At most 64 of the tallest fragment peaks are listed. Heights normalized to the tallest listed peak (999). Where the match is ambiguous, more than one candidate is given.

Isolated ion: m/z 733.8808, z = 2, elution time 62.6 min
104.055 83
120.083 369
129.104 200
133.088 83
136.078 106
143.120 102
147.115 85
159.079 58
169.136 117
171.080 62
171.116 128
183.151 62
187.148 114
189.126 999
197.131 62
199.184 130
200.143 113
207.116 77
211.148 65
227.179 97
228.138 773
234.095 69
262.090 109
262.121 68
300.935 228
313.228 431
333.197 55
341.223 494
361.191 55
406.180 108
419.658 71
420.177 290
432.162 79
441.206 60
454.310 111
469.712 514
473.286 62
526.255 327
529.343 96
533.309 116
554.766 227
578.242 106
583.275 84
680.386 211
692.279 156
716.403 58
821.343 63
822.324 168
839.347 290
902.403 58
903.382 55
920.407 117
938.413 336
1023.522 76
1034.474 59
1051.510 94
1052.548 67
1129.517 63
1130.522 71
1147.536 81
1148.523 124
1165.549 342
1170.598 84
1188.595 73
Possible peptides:
#1 C(+57.02)TSTQNFVLGGLIG (confidence 0.90)
Explained intensity: 49%; Bond coverage: 7 of 13; Protein match: General stress protein (CNY62_10235, A0A1D2JXD2); Location: 6-19; Organism: Brochothrix thermosphacta; Observed mass: 1465.747 Da; Order not shown by the fragments: C1-T2, S3-N6, I13-G14
Fragment ions: 189.13 [y2]; 529.34 [y6]; 262.09 [b2]; 692.28 [b6]; 839.35 [b7]; 938.41 [b8]; 1051.51 [b9]; 1165.55 [b11]; 171.12 [y2-18]; 341.22 [y4-18]; 432.16 [b4-18]; 821.34 [b7-18]; 822.32 [b7-17]; 920.41 [b8-18]; 1034.47 [b9-17]; 1147.54 [b11-18]; 1148.52 [b11-17]; 234.10 [a2]; 228.14 [LGG internal]; 361.19 [NFV internal]; 120.08 [immonium F]

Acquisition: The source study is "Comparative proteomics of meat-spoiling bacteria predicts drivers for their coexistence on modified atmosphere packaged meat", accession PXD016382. Experimental condition: material: bacterial cells; medium: meat simulation medium; time: exponential growth phase. Peptides were generated by digestion with trypsin. Mass spectrometer Q Exactive HF-X, fragmentation HCD.